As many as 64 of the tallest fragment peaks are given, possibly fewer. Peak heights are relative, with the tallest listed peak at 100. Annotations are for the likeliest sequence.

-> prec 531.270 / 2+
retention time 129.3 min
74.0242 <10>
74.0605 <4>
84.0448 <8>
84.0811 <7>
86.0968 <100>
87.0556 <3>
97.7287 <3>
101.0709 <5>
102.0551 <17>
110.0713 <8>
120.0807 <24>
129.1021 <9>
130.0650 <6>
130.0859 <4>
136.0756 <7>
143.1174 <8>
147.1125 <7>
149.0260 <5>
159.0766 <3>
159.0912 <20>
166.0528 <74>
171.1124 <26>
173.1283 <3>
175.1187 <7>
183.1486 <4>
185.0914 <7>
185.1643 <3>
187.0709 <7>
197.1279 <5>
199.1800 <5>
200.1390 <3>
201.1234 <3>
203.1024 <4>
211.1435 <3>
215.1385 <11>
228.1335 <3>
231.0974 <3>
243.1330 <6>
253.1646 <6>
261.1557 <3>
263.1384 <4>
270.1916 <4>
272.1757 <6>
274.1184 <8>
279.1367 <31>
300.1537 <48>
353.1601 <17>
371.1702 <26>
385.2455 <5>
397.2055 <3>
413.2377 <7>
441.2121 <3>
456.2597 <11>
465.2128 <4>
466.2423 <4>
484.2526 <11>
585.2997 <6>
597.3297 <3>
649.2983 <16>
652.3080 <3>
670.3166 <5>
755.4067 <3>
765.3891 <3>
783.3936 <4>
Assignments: 84.0448 immonium E-H2O, 86.0968 immonium L/I, 102.0551 immonium E, 143.1174 a2, 159.0766 int(GE-CO), 159.0912 immonium W, 166.0528 y1, 171.1124 b2, 183.1486 int(LP-CO), 185.0914 int(PS), 187.0709 int(GE), 211.1435 int(LP), 215.1385 y2-CH4SO, 243.1330 int(EL), 274.1184 int(SW), 279.1367 y2, 300.1537 b3, 353.1601 int(PSW-H2O), 371.1702 int(PSW), 385.2455 a4, 397.2055 int(GELP), 413.2377 b4, 465.2128 y3, 484.2526 int(LPSW), 585.2997 y5-CH4SO, 597.3297 b6, 649.2983 y5, 755.4067 a7, 765.3891 b7-H2O, 783.3936 b7
Call: LGELPSWIM(+15.99) [99%]
PTMs: oxidation on M9; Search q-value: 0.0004; Order not fixed by the main ion series: L1-G2, P5-S6

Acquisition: The biological material was derived from Mus musculus. Whole brain lysed in RIPA, reduced, alkylated, chloroform/methanol precipitated, LysC/trypsin digested, C18 desalted; nanoLC (nanoACQUITY C18, 180 min gradient) on Q Exactive Plus, data-dependent top-20 HCD, label-free quantification. Sample details: material: whole brain; genotype: wild type (Grb2 fl/fl control). Enzymatic digestion was performed using trypsin. MS instrument: Q Exactive Plus | fragmentation: HCD.